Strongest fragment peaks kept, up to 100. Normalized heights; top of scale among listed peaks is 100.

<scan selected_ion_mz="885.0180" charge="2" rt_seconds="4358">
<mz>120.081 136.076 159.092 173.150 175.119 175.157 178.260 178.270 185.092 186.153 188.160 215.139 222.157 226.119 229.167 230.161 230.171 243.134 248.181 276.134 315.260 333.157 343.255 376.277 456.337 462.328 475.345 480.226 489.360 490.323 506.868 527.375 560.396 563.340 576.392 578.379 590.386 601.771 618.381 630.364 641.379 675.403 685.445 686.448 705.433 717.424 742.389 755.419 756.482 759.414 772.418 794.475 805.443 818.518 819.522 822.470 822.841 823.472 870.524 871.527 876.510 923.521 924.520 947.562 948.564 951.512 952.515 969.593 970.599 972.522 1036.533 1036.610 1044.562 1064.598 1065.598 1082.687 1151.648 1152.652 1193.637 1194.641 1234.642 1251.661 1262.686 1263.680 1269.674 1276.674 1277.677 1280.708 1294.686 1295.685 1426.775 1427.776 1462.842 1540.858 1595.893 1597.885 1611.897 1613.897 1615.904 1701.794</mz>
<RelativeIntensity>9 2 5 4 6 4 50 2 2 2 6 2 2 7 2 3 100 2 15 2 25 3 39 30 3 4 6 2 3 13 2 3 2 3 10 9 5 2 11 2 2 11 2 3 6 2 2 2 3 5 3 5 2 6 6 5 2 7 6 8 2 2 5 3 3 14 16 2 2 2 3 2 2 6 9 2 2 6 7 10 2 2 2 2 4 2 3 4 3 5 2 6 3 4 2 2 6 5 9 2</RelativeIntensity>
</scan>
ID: (+229.16)-LFQGFELETVK(+229.16)
Confidence in the match: confident, 99%
Modifications: a TMT 6/10/11-plex tag on the N-terminus and a TMT 6/10/11-plex tag on K11
Formula: C78[13C]8H135N15[15N]2O22
Theoretical neutral mass: 1768.0177 Da
Error: +2.1 ppm
Bond coverage: 10 of 10
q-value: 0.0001
Precursor neutral mass: 1768.021 Da
Residues the ladder does not order: none
Peak labels: F immonium 120.08; tag ion 230.17; a1 315.26; internal-FQG 333.16; b1 343.26; y1 376.28; a2 462.33; y2 475.35; internal-FQGF 480.23; b2 490.32; y3 576.39; a3 590.39; b3 618.38; b4 675.40; y4 705.43; a5 794.48; b5-NH3 805.44; y5 818.52; b5 822.47; prec-NH3(2+) 876.51; a6 923.52; y6 947.56; b6 951.51; b6+i 952.52; a7 1036.61; b7 1064.60; y8 1151.65; b8 1193.64; y9-NH3 1262.69; y9-NH3+i 1263.68; b9-H2O 1276.67; b9 1294.69; b9+i 1295.69; y10 1426.78

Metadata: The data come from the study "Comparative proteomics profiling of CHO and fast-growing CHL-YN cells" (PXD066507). Species sampled: Cricetulus griseus. Conditions of this sample: tmt channels: CHO-K1-IgG cells, CHL-YN-IgG cells, lung tissue (triplicates); fraction: 24. The peptides result from digestion with trypsin. These are HCD spectra acquired on Orbitrap Fusion Lumos.